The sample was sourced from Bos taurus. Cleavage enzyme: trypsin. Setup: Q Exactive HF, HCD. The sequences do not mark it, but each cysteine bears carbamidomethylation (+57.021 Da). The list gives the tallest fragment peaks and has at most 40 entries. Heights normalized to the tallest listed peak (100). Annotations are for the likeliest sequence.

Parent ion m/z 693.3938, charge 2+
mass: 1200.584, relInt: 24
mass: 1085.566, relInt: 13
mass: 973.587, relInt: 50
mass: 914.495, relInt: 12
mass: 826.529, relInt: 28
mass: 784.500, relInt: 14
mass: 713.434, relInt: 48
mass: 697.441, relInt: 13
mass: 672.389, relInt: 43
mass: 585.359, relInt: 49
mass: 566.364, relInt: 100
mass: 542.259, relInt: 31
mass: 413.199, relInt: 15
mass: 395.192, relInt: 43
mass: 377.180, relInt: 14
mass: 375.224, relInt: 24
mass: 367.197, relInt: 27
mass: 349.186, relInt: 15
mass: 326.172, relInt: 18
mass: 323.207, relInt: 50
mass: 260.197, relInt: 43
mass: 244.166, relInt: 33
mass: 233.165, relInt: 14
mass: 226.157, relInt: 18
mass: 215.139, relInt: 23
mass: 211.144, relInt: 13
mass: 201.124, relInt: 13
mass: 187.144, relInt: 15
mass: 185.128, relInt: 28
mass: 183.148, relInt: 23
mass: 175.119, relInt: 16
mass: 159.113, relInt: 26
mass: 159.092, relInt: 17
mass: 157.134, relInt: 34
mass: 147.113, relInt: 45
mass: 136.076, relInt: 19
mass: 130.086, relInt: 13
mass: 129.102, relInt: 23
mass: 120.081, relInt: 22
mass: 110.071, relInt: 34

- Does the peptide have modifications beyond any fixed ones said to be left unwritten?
  No.

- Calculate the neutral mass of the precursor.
  From (m/z − 1.00728) × 2 we get 1384.773 Da.

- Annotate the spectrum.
  120.081 (imm. F), 129.102 (y1-H2O), 130.086 (y1-NH3), 147.113 (y1), 226.157 (y2-H2O), 244.166 (y2), 323.207 (internal PPK), 395.192 (b4-H2O), 413.199 (b4), 542.259 (b5-H2O), 566.364 (y5), 713.434 (y6), 973.587 (y8)

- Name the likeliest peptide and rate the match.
  EPSVFIFPPKPK (confidence 98%)